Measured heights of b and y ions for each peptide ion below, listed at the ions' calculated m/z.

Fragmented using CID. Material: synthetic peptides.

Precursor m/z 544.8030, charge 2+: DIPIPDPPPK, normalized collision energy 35
147.113	1	y1
229.118	3	b2
244.166	1	y2
277.153	1	y5++
325.679	1	y6++
326.171	1	b3
341.218	1	y3
382.221	1	y7++
430.747	100	y8++
438.271	19	y4
439.255	8	b4
487.289	1	y9++
536.308	6	b5
553.298	1	y5
650.351	13	y6
651.335	8	b6
748.388	1	b7
763.435	1	y7
845.440	1	b8
860.488	12	y8
942.493	1	b9
973.572	1	y9

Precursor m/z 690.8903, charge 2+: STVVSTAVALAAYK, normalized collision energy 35
288.155	16	b3
310.176	22	y2
368.224	1	y7++
381.213	49	y3
387.224	28	b4
403.742	1	y8++
452.250	71	y4
454.266	2	y9++
474.256	9	b5
497.782	1	y10++
547.316	3	y11++
565.334	59	y5
575.304	9	b6
596.850	11	y12++
636.372	51	y6
646.341	27	b7
647.374	6	y13++
735.440	91	y7
745.409	17	b8
806.477	42	y8
816.446	22	b9
907.525	36	y9
929.530	35	b10
994.557	100	y10
1000.567	35	b11
1071.604	23	b12
1093.625	42	y11
1192.694	10	y12
1234.668	13	b13

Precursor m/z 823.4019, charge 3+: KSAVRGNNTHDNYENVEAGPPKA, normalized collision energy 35
235.142	1	y5++
271.674	1	b5++
287.171	1	b3
300.185	1	b6++
315.203	9	y3
335.182	1	y7++
357.206	1	b7++
386.240	2	b4
412.255	34	y4
414.228	2	b8++
464.752	3	b9++
469.277	22	y5
506.259	1	y10++
533.281	21	b10++
540.314	32	y6
542.341	9	b5
590.794	48	b11++
599.362	2	b6
647.816	21	b12++
669.357	21	y7
702.326	1	y13++
729.348	36	b13++
768.425	13	y8
770.855	27	y14++
793.869	59	b14++
827.448	6	b8
850.890	14	b15++
878.400	9	y16++
882.468	28	y9
900.425	41	b16++
928.496	11	b9
935.422	2	y17++
963.932	8	y18++
964.946	70	b17++
1000.464	42	b18++
1011.511	51	y10
1028.975	100	b19++
1065.555	6	b10
1077.502	25	b20++
1091.517	6	y20++
1126.028	6	b21++
1127.036	14	y21++
1170.552	32	y22++
1174.574	18	y11
1180.582	6	b11
1190.075	1	b22++
1288.617	30	y12
1294.625	3	b12
1403.644	19	y13
1457.688	1	b13
1540.703	2	y14
1586.731	1	b14
1641.750	1	y15
1700.774	1	b15
1928.885	1	b17

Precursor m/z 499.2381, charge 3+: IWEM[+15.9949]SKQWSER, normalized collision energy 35
175.119	1	y1
196.100	1	y3++
289.140	1	y4++
300.171	15	b2
304.162	1	y2
353.169	1	y5++
391.194	5	y3
396.191	2	b6++
417.217	1	y6++
429.213	1	b3
460.221	3	b7++
460.733	3	y7++
534.251	7	y8++
553.260	2	b8++
576.249	1	b4
577.273	7	y4
598.772	100	y9++
661.298	1	b10++
663.281	1	b5
691.812	45	y10++
705.331	4	y5
791.376	3	b6
833.426	1	y6
919.434	1	b7
920.458	1	y7
1105.514	1	b8
1192.546	1	b9

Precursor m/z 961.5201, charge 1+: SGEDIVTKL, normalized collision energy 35
274.103	2	b3
361.245	38	y3
389.130	34	b4
460.313	39	y4
502.214	63	b5
573.397	70	y5
601.283	100	b6
688.424	28	y6
702.330	86	b7
817.467	8	y7
830.425	56	b8
874.488	2	y8

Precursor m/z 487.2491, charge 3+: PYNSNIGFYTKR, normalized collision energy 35
152.111	1	y2++
175.119	3	y1
261.123	10	b2
284.166	5	y4++
303.214	2	y2
357.700	10	y5++
375.166	5	b3
386.211	15	y6++
404.262	13	y3
442.753	5	y7++
462.198	3	b4
499.775	3	y8++
543.291	19	y9++
567.325	24	y4
576.241	19	b5
600.312	84	y10++
643.314	2	b11++
681.844	100	y11++
689.325	4	b6
714.393	14	y5
746.347	5	b7
771.415	29	y6
884.499	2	y7
893.415	2	b8
998.542	1	y8
1056.479	1	b9
1085.574	1	y9
1157.526	1	b10

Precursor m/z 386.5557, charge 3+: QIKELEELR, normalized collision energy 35
144.605	1	y2++
175.119	16	y1
209.126	5	y3++
242.150	5	b2
250.147	1	b4++
273.648	8	y4++
288.203	34	y2
306.689	3	b5++
330.190	8	y5++
370.245	5	b3
371.211	14	b6++
394.711	1	y6++
417.246	100	y3
435.732	4	b7++
458.759	36	y7++
492.274	2	b8++
499.287	1	b4
515.301	6	y8++
546.288	26	y4
659.372	1	y5
741.414	1	b6
788.415	1	y6

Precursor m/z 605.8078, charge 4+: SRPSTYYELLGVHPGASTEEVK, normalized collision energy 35
171.100	1	b3++
188.116	1	y3++
244.140	3	b2
246.181	6	y2
252.637	1	y4++
265.140	1	b5++
303.161	1	y5++
341.193	1	b3
346.672	5	b6++
346.677	5	y6++
375.224	1	y3
385.200	1	y11+++
404.207	1	y12+++
441.902	5	y13+++
459.232	10	y9++
492.725	35	b8++
501.925	1	b13+++
504.266	1	y4
522.611	5	y15+++
527.762	30	y10++
529.273	5	b5
534.275	1	b14+++
549.267	100	b9++
553.283	4	b15+++
577.296	79	y11++
605.807	1	y12++
605.809	1	b10++
605.972	1	b17+++
634.320	45	b11++
639.655	1	b18+++
665.002	1	y18+++
682.669	2	b19+++
683.854	10	b12++
692.336	23	b6
692.346	23	y6
725.683	1	b20+++
752.383	6	b13++
758.706	1	b21+++
763.383	4	y7
778.397	1	y21+++
800.910	1	b14++
820.405	9	y8
855.400	9	b7
908.455	1	b17++
917.457	83	y9
946.475	1	y17++
958.979	1	b18++
984.442	13	b8
996.999	1	y18++
1023.500	1	b19++
1054.516	1	y10
1088.021	1	b20++
1089.042	1	y20++
1097.526	12	b9
1210.606	1	y12
1210.610	1	b10
1267.632	1	b11

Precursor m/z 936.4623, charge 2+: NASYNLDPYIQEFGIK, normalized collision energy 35
260.197	1	y2
273.119	1	b3
317.218	2	y3
436.183	1	b4
464.287	5	y4
499.271	1	y8++
547.798	1	y9++
550.226	4	b5
593.329	12	y5
661.853	1	y11++
663.310	16	b6
721.388	18	y6
778.337	31	b7
834.472	7	y7
843.922	4	y14++
875.389	1	b8
997.535	2	y8
1038.453	3	b9
1094.588	100	y9
1151.537	10	b10
1209.615	66	y10
1279.595	3	b11
1322.699	15	y11
1408.638	2	b12
1436.742	14	y12
1555.706	3	b13
1599.805	5	y13
1612.728	1	b14
1686.837	1	y14
1725.812	2	b15
1757.875	1	y15